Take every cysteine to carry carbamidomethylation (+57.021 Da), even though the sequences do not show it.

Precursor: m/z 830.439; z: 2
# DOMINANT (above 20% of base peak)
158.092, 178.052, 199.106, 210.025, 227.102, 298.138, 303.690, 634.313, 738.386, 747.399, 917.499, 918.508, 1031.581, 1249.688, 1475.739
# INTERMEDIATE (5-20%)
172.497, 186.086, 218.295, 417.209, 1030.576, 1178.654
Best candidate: NAPEAFLGLLSGANTGK
Reliability: 0.90
Other possibilities: none
Molecular formula: C73H118N20O24
Calculated monoisotopic mass: 1658.8628 Da
Explained intensity: 54%
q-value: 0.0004
Taxon: Amycolatopsis mediterranei
Precursor neutral mass: 1658.863 Da
Residues whose order the peaks leave open: N1-A2, P3-F6, G8-L9, S11-K17
Marked peaks: a_2+ (158.092), b_2+ (186.086), internal APE (298.138), y_7+ (634.313), y_8+ (747.399), y_10+ (917.499), y_10+ isotope (918.508), y_11+ (1030.576)

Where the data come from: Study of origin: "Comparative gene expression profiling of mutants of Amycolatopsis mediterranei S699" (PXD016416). Sample origin: Amycolatopsis mediterranei S699. The sample: material: cells. The digestion used trypsin. What were the spectra measured on? Q Exactive.